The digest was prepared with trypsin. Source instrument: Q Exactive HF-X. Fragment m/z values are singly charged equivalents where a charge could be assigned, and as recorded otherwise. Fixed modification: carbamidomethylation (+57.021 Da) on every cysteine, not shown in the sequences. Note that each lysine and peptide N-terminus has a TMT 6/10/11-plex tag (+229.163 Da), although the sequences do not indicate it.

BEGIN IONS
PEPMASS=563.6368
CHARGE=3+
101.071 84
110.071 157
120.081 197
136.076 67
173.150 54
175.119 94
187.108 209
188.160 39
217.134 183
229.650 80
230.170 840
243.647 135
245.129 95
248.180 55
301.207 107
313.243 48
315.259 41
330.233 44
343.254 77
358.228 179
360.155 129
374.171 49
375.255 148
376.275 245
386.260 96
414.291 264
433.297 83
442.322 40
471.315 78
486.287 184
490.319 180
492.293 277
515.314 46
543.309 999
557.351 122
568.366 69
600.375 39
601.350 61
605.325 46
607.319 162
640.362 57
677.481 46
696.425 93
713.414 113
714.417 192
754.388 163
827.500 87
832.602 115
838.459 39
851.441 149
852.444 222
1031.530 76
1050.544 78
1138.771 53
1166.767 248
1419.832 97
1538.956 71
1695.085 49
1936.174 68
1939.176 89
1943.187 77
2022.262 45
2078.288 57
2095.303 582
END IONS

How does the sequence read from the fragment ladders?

The neutral mass is 1687.889 Da for the 3+ precursor at m/z 563.6368.

With water plus a proton (19.018) as the starting point, the y ladder from the C-terminus reads:
y1 175.119: +156.101 = R
y? 492.293: +317.174 = a gap (residues unknown)
y? 607.319: +115.026 = D
y? 754.388: +147.069 = F
y? 851.441: +97.053 = P
Intact peptide (MH+) less the final y ion: 837.45 = a gap (residues unknown)

For the b series, read from the N-terminus and start from a proton (1.007):
b1 358.228: +357.221 = Q with the terminal +229.16
b2 486.287: +128.059 = Q
b3 543.309: +57.022 = G
b4 640.362: +97.053 = P
b6 838.459: +198.097 = perhaps P + T (order unknown)

These steps get as far as QQGP<198.097>PFD<317.174>R, leaving the gaps open.

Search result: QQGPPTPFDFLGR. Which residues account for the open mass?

PT accounts for the 198.097 gap (calc. 198.100).
FLG accounts for the 317.174 gap (calc. 317.174).
The whole peptide comes to 1687.888 Da, against 1687.889 measured.

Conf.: 99%
Marked peaks: 543.309 [b3]; 230.170 [whole tag]; 492.293 [y4]; 120.081 [Imm-F]; 486.287 [b2]; 358.228 [b1]; 754.388 [y6]; 607.319 [y5]; 851.441 [y7]; 360.155 [int(PFD)]; 175.119 [y1]; 101.071 [Imm-Q]; 1031.530 [y9-H2O]; 640.362 [b4]; 515.314 [a3]; 330.233 [a1]; 838.459 [b6]